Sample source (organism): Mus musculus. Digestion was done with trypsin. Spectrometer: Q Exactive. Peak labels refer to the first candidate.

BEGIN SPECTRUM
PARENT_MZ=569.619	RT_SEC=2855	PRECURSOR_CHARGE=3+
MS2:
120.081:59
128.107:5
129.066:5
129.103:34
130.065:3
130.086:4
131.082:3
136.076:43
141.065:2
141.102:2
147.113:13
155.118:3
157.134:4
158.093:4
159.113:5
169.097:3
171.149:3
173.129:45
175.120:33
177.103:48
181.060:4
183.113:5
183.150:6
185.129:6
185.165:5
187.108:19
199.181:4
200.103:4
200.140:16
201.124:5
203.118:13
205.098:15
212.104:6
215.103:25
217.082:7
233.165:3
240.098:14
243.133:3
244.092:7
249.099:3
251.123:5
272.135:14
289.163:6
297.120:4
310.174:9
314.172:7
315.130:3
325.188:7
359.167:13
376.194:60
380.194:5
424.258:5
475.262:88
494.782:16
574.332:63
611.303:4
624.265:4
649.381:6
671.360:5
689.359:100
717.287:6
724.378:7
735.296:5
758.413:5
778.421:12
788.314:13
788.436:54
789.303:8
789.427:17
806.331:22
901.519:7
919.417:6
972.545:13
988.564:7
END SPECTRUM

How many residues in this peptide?
Its length is 16 residues.

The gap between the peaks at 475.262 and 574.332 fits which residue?
The gap amounts to 99.070; the matching residue is valine (V) at residue mass 99.068.

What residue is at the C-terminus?
Arginine, R.

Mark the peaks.
175.120 = y1, 289.163 = y2, 376.194 = y3, 475.262 = y4, 574.332 = y5, 689.359 = y6, 901.519 = y8, 972.545 = y9, 205.098 = b2, 735.296 = b7, 806.331 = b8, 919.417 = b9, 158.093 = y1-NH3, 272.135 = y2-NH3, 359.167 = y3-NH3, 717.287 = b7-H2O, 789.303 = b8-NH3, 177.103 = a2, 157.134 = int(AI-CO), 159.113 = int(VS-CO), 169.097 = int(VS-H2O), 185.129 = int(AI), 187.108 = int(VS), 200.103 = int(QA), 215.103 = int(VD), 217.082 = int(TD), 314.172 = int(VDV), 120.081 = F immonium

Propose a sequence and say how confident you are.
GFGTDEQAIVDVVSNR
ID confidence: 0.99
Other possibilities: none